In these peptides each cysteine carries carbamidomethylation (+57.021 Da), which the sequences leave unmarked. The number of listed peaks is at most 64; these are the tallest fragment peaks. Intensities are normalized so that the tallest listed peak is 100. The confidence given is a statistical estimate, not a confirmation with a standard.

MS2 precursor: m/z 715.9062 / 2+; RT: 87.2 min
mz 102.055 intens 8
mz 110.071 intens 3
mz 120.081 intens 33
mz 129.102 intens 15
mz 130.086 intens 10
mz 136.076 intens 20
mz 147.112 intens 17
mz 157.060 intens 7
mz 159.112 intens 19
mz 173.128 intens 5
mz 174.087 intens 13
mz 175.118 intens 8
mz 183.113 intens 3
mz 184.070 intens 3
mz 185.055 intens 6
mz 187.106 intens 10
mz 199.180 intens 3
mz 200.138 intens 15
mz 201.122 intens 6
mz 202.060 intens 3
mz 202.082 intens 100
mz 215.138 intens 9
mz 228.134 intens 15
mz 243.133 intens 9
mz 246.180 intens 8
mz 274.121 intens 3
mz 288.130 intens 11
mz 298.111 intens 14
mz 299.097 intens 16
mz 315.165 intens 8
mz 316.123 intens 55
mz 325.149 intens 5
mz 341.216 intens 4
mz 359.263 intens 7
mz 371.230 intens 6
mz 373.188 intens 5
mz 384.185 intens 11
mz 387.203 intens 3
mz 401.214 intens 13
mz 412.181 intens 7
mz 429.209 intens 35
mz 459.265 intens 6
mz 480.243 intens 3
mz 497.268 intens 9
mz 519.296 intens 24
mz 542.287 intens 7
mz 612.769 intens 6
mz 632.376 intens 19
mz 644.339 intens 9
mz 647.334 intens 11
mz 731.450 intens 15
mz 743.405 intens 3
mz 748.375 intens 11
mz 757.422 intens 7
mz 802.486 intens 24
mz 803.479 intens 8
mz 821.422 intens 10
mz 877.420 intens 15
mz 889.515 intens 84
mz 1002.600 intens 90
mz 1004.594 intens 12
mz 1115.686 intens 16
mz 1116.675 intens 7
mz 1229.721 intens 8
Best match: NSNILSAVLCLVK [99%]
Precursor mass error: +1.1 ppm; Matched intensity: 72%; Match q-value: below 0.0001; Protein's organism: Nasonia vitripennis
Fragment ions: 147.112 is y1; 246.180 is y2; 359.263 is y3; 519.296 is y4; 632.376 is y5; 731.450 is y6; 802.486 is y7; 889.515 is y8; 1002.600 is y9; 1115.686 is y10; 1229.721 is y11; 202.082 is b2; 316.123 is b3; 429.209 is b4; 542.287 is b5; 129.102 is y1-H2O; 130.086 is y1-NH3; 184.070 is b2-H2O; 185.055 is b2-NH3; 298.111 is b3-H2O; 299.097 is b3-NH3; 412.181 is b4-NH3; 174.087 is a2; 288.130 is a3; 401.214 is a4; 173.128 is LS-CO internal; 183.113 is LS-H2O internal; 200.138 is NI-CO internal; 201.122 is LS internal; 228.134 is NI internal; 274.121 is LC internal; 315.165 is SNI internal; 341.216 is NIL internal; 371.230 is LSAV internal; 373.188 is VLC internal; 387.203 is LCL internal

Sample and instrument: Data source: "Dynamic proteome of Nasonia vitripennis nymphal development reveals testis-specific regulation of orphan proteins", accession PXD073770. Species of origin: Nasonia vitripennis. Digest: trypsin. Mass spectrometer: Q Exactive HF.